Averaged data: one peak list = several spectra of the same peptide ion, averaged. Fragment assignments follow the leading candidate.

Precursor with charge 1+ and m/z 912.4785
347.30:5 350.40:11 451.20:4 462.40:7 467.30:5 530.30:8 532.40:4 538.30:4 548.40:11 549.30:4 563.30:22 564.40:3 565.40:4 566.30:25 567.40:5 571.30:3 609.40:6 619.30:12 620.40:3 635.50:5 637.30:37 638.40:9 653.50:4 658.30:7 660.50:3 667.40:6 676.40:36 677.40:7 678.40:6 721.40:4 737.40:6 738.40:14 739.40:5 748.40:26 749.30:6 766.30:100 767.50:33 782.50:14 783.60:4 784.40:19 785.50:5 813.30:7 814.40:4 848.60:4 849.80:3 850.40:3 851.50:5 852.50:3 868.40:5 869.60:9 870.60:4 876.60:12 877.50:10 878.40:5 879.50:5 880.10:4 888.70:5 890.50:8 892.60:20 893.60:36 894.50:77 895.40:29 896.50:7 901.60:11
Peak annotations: 548.40 = b5-H2O, 549.30 = b5-H2O M+1, 563.30 = y5, 564.40 = y5 M+1, 566.30 = b5, 567.40 = b5 M+1, 619.30 = b6-H2O, 620.40 = b6-H2O M+1, 637.30 = b6, 638.40 = b6 M+1, 676.40 = y6, 677.40 = y6 M+1, 738.40 = a7, 748.40 = b7-H2O, 749.30 = b7-H2O M+1, 766.30 = b7, 894.50 = precursor-H2O
Sequence: VHLTDAEK
Estimated confidence: 99%
Calculated mass: 911.4712 Da
Intensity explained: 51%
Cleavages seen: 5 of 7
Order not shown by the fragments: V1-H2, T4-D5

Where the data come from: The origin of the sample is Rattus norvegicus. Fragmentation was done with CID. Fragment masses are of low resolution, good to about 0.5 m/z.